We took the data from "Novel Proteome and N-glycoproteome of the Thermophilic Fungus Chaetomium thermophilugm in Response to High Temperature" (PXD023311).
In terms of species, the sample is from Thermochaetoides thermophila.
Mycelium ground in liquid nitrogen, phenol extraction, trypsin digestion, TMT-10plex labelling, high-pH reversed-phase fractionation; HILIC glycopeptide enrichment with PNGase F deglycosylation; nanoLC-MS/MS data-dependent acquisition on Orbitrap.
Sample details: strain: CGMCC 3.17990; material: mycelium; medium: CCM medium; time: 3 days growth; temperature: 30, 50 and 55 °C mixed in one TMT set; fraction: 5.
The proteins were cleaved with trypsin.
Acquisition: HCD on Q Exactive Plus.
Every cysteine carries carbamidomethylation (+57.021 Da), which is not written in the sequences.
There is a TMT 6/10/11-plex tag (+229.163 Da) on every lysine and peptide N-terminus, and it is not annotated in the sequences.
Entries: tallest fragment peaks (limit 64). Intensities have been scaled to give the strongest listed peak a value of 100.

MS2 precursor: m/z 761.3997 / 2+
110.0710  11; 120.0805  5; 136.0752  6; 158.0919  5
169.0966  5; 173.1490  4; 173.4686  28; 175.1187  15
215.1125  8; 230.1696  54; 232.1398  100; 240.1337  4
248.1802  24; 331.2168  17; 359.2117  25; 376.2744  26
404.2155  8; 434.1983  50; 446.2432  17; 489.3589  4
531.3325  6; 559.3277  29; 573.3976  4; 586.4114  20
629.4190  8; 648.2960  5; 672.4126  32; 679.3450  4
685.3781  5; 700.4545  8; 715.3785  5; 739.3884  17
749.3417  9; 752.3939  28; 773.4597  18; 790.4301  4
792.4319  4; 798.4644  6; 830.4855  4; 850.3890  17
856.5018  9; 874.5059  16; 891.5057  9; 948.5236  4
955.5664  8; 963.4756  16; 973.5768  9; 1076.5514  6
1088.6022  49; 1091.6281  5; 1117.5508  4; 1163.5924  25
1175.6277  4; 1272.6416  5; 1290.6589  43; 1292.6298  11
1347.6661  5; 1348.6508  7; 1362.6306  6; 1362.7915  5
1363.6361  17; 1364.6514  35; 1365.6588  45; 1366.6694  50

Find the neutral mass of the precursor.
Neutral mass: 1520.785 Da; formula: (m/z − 1.00728) × 2.

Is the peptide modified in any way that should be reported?
No.

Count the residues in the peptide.
12 amino acid residues.

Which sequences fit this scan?
ESLLTTVDSDGR
P(correct): 0.99

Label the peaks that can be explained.
y1-17 158.0919
y1 175.1187
y2-17 215.1125
cleaved tag 230.1696
y2 232.1398
a1 331.2168
b1 359.2117
y4 434.1983
b2 446.2432
a3 531.3325
b3 559.3277
y6 648.2960
b4 672.4126
y7 749.3417
prec-18^2 752.3939
b5 773.4597
y8 850.3890
b6-18 856.5018
b6 874.5059
b7-18 955.5664
y9 963.4756
b7 973.5768
y10 1076.5514
b8 1088.6022
y11 1163.5924
b9 1175.6277
b10-18 1272.6416
b10 1290.6589